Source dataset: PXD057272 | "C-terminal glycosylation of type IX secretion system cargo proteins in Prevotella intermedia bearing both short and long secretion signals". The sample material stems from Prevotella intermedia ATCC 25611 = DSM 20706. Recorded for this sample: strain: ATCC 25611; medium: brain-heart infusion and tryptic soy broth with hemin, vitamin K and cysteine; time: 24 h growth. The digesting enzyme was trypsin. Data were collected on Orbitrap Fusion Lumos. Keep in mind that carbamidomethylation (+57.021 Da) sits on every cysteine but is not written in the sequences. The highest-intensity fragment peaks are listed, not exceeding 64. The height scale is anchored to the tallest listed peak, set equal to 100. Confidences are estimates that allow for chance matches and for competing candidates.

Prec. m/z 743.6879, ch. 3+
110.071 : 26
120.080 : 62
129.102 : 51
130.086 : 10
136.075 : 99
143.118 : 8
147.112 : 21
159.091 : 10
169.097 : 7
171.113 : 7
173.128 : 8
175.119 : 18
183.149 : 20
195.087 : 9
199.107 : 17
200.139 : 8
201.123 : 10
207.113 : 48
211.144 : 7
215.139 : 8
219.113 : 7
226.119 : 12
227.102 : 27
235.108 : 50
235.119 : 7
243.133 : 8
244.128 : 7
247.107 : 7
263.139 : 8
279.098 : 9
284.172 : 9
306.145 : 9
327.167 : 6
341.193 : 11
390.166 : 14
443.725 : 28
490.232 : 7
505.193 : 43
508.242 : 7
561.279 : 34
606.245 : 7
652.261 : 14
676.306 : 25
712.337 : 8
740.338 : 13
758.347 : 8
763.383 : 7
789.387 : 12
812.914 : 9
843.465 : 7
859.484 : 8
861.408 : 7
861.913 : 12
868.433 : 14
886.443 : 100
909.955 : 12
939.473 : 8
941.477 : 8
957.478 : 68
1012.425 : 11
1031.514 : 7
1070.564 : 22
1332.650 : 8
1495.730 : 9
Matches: none found
Precursor neutral mass: 2228.042 Da